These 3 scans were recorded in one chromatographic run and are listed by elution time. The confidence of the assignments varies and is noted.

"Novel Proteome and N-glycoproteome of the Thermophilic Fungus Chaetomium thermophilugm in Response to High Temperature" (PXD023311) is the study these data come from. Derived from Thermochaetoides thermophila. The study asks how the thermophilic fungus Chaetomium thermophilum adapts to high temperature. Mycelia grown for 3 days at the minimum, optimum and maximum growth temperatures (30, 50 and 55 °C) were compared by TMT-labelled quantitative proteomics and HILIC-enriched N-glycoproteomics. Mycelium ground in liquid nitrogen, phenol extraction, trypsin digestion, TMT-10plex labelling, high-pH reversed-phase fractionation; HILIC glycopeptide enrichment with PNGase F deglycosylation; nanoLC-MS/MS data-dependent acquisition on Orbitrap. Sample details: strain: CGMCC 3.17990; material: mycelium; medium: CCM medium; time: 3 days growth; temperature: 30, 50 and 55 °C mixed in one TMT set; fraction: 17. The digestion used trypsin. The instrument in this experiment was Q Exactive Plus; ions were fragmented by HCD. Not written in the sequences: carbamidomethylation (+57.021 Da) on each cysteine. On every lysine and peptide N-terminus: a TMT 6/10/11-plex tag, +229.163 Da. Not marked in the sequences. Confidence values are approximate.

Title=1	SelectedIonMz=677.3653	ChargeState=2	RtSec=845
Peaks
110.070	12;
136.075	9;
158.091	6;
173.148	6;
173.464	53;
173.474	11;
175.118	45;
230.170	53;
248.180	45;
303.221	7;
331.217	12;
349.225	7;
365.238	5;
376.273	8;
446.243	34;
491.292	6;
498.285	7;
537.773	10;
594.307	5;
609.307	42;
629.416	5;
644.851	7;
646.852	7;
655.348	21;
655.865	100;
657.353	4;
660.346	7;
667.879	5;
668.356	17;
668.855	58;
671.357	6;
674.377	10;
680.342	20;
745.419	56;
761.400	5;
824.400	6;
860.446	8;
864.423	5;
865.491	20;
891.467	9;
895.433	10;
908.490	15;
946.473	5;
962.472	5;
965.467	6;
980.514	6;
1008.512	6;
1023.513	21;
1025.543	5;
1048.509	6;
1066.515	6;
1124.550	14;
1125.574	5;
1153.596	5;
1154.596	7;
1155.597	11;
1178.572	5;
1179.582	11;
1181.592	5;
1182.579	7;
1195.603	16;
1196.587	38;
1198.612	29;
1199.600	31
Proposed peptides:
1. TYDAPSTTLR	very strong
Precursor neutral mass: 1352.716 Da
Fragment assignments: y1 = 175.118, y6 = 674.377, y7 = 745.419, y8 = 860.446, y9 = 1023.513, b1 = 331.217, b3 = 609.307, b4 = 680.342, b6 = 864.423, b7 = 965.467, b8 = 1066.515, y1-NH3 = 158.091, y6-NH3 = 657.353, b8-H2O = 1048.509, a1 = 303.221, parent-H2O²⁺ = 668.356, parent-NH3²⁺ = 668.855, imm. Y = 136.075, tag ion = 230.170

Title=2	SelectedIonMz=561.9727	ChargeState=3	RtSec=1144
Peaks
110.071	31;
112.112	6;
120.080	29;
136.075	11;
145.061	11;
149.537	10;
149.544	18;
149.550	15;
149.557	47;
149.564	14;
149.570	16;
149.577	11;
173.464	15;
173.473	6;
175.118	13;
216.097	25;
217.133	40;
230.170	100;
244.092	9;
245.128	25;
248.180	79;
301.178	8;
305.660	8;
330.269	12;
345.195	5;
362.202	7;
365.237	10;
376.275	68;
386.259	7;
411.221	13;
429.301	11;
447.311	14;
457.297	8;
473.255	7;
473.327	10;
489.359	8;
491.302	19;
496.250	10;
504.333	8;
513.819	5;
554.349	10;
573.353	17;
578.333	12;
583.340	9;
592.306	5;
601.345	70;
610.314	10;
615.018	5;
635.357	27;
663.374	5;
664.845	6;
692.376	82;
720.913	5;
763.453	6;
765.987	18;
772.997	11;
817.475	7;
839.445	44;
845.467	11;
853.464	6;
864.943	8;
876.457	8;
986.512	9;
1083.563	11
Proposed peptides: unassigned
Precursor neutral mass: 1682.896 Da

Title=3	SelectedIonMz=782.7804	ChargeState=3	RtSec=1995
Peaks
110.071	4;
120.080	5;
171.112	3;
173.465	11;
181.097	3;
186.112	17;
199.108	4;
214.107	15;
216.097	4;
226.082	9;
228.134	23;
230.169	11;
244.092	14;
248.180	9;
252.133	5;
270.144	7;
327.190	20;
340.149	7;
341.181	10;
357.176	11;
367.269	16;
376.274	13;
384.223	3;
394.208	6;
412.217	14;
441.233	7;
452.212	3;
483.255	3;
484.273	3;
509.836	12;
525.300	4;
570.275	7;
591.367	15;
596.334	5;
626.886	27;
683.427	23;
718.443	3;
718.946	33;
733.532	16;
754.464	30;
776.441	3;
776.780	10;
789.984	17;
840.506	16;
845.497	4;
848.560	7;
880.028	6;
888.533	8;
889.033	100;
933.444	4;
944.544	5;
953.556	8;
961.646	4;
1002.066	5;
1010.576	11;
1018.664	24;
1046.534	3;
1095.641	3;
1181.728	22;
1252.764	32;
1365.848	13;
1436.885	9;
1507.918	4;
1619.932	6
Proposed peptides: not identified
Precursor neutral mass: 2345.319 Da